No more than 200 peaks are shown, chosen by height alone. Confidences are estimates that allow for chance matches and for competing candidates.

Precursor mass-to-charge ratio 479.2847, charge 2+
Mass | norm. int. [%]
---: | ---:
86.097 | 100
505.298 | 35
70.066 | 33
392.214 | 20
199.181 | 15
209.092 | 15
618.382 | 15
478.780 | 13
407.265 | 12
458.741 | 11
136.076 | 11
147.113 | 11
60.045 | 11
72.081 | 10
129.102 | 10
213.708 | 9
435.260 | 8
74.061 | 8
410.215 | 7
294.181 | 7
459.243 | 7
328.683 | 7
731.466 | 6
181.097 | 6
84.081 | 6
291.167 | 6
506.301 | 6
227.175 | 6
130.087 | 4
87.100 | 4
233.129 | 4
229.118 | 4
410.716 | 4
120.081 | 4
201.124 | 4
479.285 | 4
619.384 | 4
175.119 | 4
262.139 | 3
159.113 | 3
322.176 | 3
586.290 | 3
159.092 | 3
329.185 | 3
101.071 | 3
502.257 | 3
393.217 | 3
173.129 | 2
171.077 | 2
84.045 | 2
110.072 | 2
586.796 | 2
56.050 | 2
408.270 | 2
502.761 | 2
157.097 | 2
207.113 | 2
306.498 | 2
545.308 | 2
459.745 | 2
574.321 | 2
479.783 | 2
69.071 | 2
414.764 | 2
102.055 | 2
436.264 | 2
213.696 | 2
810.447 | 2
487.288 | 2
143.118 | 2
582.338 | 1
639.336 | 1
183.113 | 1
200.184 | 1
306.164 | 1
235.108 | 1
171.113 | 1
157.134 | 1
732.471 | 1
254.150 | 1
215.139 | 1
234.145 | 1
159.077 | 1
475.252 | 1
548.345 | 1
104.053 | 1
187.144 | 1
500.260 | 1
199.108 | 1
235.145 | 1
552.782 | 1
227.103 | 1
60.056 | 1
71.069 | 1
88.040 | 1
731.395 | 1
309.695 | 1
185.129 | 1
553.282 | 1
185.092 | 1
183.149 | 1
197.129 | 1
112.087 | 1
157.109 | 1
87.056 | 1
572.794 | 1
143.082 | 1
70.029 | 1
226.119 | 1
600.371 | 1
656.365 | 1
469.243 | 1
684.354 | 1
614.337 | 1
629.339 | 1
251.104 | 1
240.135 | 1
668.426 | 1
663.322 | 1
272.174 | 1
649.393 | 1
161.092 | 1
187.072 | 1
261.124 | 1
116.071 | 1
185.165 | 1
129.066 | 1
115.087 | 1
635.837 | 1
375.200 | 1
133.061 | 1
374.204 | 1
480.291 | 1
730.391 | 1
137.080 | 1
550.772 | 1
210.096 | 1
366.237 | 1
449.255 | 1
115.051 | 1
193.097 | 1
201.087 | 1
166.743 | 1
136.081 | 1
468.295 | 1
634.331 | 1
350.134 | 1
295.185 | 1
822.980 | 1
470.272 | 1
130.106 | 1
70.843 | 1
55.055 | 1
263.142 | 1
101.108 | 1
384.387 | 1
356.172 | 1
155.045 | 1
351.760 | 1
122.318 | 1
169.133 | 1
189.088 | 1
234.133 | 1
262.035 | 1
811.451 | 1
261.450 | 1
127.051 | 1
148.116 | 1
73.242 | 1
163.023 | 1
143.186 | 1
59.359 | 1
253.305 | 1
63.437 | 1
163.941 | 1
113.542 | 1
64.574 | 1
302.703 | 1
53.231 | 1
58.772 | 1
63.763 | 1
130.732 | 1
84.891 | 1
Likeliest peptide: EPIILTGSK
Confidence in the match: high
Calculated monoisotopic mass: 956.5542 Da
Mass error: +0.6 ppm
Intensity explained: 59%
Backbone bonds with an ion: 8 of 8
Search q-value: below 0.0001
Peaks accounted for: y1 at 147.113, y2 at 234.145, y3 at 291.167, y4 at 392.214, y5 at 505.298, y6 at 618.382, y6 2+ at 309.695, y7 at 731.466, y7 2+ at 366.237, y8 2+ at 414.764, b2 at 227.103, y1-H2O at 129.102, y1-NH3 at 130.087, y4-H2O at 374.204, y5-H2O at 487.288, y6-H2O at 600.371, b2-H2O at 209.092, b3-H2O at 322.176, b4-H2O at 435.260, b5-H2O at 548.345, b6-H2O at 649.393, a1 at 102.055, a2 at 199.108, prec 2+ at 479.285, internal TG at 159.077, internal LT-CO at 187.144, internal LT-H2O at 197.129, internal II-CO at 199.181, internal LT at 215.139, internal II at 227.175, imm. S at 60.045, imm. P at 70.066, imm. T at 74.061, imm. E-H2O at 84.045, imm. K-NH3 at 84.081, imm. L/I at 86.097, imm. K at 101.108, imm. P M+1 at 71.069, imm. L/I M+1 at 87.100, y1-H2O M+1 at 130.106, y1 M+1 at 148.116, internal II-CO M+1 at 200.184, b2-H2O M+1 at 210.096, y4 M+1 at 393.217, b4-H2O M+1 at 436.264, prec 2+ M+1 at 479.783, y5 M+1 at 506.301, y6 M+1 at 619.384, y7 M+1 at 732.471

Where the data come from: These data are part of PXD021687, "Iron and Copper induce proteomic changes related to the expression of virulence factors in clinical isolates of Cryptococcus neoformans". Organism: Cryptococcus neoformans VNI. Recorded for this sample: strain: clinical isolate 2807 (VNI); material: cytoplasmic protein extract of yeast cells; medium: minimal medium. Proteins were cut into peptides with trypsin. Tandem mass spectra were obtained on Q Exactive HF.